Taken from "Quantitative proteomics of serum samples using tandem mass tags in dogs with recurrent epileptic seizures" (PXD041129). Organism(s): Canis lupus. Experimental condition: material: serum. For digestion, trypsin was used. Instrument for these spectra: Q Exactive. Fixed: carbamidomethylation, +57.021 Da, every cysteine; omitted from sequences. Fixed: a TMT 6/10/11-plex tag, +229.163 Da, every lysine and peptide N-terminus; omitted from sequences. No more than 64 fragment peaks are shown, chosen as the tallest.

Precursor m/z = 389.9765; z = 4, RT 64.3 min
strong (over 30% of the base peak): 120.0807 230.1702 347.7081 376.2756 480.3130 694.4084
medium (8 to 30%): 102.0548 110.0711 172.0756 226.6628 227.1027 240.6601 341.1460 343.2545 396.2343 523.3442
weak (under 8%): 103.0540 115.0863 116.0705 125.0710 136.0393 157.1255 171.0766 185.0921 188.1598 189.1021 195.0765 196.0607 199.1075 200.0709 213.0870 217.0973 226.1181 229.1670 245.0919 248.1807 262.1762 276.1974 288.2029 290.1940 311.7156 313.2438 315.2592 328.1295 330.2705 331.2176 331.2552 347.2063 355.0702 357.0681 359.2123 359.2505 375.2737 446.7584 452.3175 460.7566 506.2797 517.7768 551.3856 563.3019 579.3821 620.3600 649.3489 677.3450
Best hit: LHVDPENFK [almost certain]
Formula: C66[13C]8H115N15[15N]2O19
Theoretical neutral mass: 1555.8764 Da
Mass error: +0.3 ppm
Cleavages seen: 8 of 8
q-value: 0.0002
Measured neutral mass: 1555.877 Da
Labelled peaks:
- E immonium, 102.0548
- H immonium, 110.0711
- F immonium, 120.0807
- int(DP-CO), 185.0921
- int(PE-CO), 199.1075
- int(DP), 213.0870
- int(PE), 227.1027
- tag ion, 230.1702
- b2++, 240.6601
- y2++, 262.1762
- b3++, 290.1940
- a1, 315.2592
- int(PEN), 341.1460
- b1, 343.2545
- b4++, 347.7081
- y1-NH3, 359.2505
- y1, 376.2756
- b5++, 396.2343
- a2, 452.3175
- b6++, 460.7566
- b2, 480.3130
- b7++, 517.7768
- y2, 523.3442
- a3, 551.3856
- b3, 579.3821
- y3-NH3, 620.3600
- b4, 694.4084